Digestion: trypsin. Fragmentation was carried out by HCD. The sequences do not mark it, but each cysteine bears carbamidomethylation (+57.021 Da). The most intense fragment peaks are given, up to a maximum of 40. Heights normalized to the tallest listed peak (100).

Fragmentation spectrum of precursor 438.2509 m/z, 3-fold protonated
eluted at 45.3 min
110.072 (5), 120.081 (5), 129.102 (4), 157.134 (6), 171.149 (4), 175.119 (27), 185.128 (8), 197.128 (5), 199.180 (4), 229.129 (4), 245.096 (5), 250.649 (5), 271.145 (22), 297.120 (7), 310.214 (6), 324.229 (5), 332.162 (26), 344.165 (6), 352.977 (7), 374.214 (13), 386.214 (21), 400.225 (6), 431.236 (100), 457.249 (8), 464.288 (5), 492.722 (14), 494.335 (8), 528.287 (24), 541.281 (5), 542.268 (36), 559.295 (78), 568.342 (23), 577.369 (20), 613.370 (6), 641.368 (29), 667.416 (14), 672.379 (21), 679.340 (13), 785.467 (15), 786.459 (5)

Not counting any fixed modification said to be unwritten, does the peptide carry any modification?
Yes. Reportable: oxidation on M3.

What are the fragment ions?
m/z 175.119: y1
m/z 374.214: y3
m/z 431.236: y4
m/z 559.295: y5
m/z 672.379: y6
m/z 785.467: y7
m/z 185.128: b2
m/z 332.162: b3
m/z 528.287: b5
m/z 641.368: b6
m/z 229.129: y2-NH3
m/z 542.268: y5-NH3
m/z 464.288: b5-CH4SO
m/z 577.369: b6-CH4SO
m/z 157.134: a2
m/z 613.370: a6
m/z 197.128: internal PV
m/z 245.096: internal M(ox)P
m/z 310.214: internal PVL
m/z 344.165: internal M(ox)PV
m/z 457.249: internal LM(ox)PV

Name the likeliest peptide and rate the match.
{"ALM(ox)PVLLQGQAR": "99%"}

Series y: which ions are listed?
y1, y3, y4, y5, y6 and y7.

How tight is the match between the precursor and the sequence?
A theoretical m/z of 438.2517 puts the error at -1.8 ppm.

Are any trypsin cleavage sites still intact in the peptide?
No missed cleavages.